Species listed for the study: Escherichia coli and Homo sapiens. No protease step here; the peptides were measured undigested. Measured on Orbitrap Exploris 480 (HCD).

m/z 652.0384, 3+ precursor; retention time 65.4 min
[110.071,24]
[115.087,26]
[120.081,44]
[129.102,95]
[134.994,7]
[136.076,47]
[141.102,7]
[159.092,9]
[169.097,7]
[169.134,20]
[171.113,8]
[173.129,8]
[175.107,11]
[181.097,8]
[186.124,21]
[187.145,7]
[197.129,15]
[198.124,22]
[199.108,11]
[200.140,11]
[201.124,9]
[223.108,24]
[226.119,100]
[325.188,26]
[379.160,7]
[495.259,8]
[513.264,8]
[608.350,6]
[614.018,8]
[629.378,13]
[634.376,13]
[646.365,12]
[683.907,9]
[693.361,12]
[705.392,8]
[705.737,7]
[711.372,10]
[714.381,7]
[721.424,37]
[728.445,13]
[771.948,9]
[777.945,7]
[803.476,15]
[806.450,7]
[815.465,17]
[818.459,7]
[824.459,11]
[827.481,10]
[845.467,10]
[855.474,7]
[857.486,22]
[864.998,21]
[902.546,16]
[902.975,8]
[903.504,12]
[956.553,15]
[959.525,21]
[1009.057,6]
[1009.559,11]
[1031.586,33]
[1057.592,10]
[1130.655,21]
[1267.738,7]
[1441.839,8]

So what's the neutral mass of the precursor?
Take the m/z, subtract 1.00728, multiply what remains by 3, and you get 1953.093 Da.

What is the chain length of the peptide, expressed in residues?
19 residues in total.

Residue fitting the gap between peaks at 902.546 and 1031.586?
The gap is 129.040, which matches glutamate (E), residue mass 129.043.

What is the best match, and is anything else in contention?
PQVSTPTLVEVSRSLGKVG
Conf.: confident, 99%
Not ruled out: none

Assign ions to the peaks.
175.107,y2
803.476,y8
902.546,y9
1031.586,y10
1130.655,y11
1441.839,y14
721.424,y14(2+)
771.948,y15(2+)
815.465,y16(2+)
864.998,y17(2+)
226.119,b2
325.188,b3
513.264,b5
711.372,b7
824.459,b8
495.259,b5-18
693.361,b7-18
806.450,b8-18
198.124,a2
646.365,precursor-17(3+)

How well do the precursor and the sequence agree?
Calculated m/z 652.0371 implies an error of +2.0 ppm.

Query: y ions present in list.
y2, y8, y9, y10, y11, y14, y15, y16 and y17.